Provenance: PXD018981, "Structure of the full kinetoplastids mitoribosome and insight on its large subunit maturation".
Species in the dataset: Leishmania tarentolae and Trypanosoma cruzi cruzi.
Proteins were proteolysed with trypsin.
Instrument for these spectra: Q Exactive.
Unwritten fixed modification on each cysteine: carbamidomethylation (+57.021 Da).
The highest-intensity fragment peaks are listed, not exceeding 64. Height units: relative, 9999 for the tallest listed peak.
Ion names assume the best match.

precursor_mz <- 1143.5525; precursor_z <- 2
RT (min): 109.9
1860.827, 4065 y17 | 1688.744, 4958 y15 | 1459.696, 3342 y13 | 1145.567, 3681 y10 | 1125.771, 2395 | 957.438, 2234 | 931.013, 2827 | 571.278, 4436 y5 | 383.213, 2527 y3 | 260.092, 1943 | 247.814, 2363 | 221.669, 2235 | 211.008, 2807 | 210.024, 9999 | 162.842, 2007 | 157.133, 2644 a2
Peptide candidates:
- AIIQTANDNEATSCILGMAHR [90%]
PTMs: only the fixed ones | Formula: C93H156N30O33S2 | Calculated monoisotopic mass: 2285.0892 Da | Error: +0.5 ppm | Observed mass: 2285.090 Da